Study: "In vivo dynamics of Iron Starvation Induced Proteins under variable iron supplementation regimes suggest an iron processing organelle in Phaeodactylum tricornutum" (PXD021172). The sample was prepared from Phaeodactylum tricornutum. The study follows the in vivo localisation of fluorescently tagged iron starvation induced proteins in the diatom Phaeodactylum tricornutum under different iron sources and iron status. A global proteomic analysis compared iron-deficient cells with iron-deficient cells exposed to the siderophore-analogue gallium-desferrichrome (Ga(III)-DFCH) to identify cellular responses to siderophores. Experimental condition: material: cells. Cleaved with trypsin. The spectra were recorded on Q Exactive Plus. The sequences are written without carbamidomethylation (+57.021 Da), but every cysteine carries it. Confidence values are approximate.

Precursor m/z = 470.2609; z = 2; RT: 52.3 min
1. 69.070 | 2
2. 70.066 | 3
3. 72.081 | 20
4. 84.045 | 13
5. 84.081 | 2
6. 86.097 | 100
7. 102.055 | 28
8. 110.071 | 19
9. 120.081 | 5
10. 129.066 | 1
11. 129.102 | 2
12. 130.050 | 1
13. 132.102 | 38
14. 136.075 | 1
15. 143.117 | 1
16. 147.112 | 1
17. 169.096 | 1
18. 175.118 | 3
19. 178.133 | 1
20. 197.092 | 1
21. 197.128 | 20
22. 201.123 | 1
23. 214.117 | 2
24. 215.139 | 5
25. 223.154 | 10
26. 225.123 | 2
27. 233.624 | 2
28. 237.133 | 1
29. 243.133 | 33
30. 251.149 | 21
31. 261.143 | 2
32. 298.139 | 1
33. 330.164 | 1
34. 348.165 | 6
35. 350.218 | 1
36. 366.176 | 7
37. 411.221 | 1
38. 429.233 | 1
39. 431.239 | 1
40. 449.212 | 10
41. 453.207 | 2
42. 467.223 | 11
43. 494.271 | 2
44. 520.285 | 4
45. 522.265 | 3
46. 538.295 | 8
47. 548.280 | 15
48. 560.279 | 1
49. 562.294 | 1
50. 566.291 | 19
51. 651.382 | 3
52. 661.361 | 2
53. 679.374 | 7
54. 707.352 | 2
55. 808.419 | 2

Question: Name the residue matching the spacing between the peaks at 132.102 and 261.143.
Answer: The spacing comes out at 129.041. That corresponds to glutamate (E), residue mass 129.043.

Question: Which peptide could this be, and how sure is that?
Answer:
1. HLDTVLEI	0.99

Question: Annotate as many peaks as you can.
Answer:
mz,ion
132.102,y1
261.143,y2
251.149,b2
366.176,b3
467.223,b4
566.291,b5
679.374,b6
808.419,b7
243.133,y2-H2O
348.165,b3-H2O
449.212,b4-H2O
548.280,b5-H2O
661.361,b6-H2O
223.154,a2
538.295,a5
651.382,a6
201.123,int. TV
330.164,int. LDT
429.233,int. LDTV
72.081,imm V
84.045,imm E-H2O
86.097,imm L/I
102.055,imm E
110.071,imm H

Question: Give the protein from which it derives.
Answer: ATP synthase subunit delta, chloroplastic (atpD, A0T0F0), residues 180 to 187.

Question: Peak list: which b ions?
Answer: b2, b3, b4, b5, b6 and b7.

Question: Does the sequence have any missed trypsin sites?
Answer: None present.

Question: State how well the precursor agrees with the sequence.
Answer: We calculate m/z 470.2609, so the error is -0.1 ppm.